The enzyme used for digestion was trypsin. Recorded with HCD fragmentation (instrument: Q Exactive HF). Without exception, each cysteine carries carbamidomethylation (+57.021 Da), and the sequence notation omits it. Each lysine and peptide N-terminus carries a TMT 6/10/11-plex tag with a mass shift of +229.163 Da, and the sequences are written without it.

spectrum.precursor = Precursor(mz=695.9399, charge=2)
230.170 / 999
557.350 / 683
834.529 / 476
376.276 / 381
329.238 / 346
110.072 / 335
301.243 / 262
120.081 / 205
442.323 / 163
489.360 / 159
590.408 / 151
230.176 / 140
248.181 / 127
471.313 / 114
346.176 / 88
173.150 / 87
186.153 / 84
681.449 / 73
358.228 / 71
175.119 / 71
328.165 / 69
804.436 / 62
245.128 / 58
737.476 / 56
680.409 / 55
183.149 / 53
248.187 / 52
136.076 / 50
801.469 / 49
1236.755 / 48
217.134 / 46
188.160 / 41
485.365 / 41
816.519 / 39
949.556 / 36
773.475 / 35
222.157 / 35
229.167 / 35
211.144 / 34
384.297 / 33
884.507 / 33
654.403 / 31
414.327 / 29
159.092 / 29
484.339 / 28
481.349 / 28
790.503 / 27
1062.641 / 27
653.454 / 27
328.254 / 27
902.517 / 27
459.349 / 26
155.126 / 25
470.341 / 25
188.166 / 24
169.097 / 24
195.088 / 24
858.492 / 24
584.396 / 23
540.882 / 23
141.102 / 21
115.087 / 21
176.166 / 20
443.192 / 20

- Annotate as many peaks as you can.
  230.170 [tag ion], 557.350 [b3], 834.529 [y5], 376.276 [y1], 329.238 [b1], 301.243 [a1], 120.081 [imm F], 442.323 [b2], 489.360 [y2], 590.408 [y3], 346.176 [internal-PFT], 328.165 [internal-PFT-H2O], 245.128 [internal-PF], 737.476 [y4], 801.469 [b5], 217.134 [internal-PF-CO], 816.519 [y5-H2O], 949.556 [y6], 773.475 [a5], 884.507 [b6-H2O], 654.403 [b4], 414.327 [a2], 1062.641 [y7], 902.517 [b6]

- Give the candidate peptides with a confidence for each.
  VLDPFTIK (95%)

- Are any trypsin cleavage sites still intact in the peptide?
  No.